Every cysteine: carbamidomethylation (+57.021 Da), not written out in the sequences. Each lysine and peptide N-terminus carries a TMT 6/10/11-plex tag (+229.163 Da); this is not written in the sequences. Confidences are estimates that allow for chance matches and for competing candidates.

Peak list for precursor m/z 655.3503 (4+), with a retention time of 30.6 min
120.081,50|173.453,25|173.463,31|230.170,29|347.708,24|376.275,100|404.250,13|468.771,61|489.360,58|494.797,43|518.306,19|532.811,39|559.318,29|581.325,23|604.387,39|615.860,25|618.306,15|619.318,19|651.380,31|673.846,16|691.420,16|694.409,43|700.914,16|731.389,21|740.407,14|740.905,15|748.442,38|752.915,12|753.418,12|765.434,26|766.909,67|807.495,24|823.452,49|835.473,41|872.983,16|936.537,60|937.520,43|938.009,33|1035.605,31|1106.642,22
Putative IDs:
1. HVDLLEVAQETDGFSGSDLK (0.99)
Modified residues: only the fixed ones
Elemental formula: C109[13C]8H186N26[15N]2O39
Intensity explained: 55%
Protein: Outer mitochondrial transmembrane helix translocase (ATAD1, Q8NBU5)
Protein's organism: Homo sapiens
Peaks accounted for:
  120.081 immonium F
  230.170 intact tag
  347.708 b(4)^2+
  376.275 y(1)
  404.250 b(5)^2+
  468.771 b(6)^2+
  489.360 y(2)
  518.306 b(7)^2+
  581.325 b(3)
  604.387 y(3)
  619.318 y(10)-H2O^2+
  691.420 y(4)
  694.409 b(4)
  748.442 y(5)
  807.495 b(5)
  835.473 y(6)
  936.537 b(6)
  1035.605 b(7)
  1106.642 b(8)

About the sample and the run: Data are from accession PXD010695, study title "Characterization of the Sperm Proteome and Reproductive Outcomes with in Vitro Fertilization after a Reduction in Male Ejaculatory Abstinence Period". The sample comes from Homo sapiens. Proteins were subjected to digestion with trypsin. Instrument = Orbitrap Fusion; fragmentation = HCD.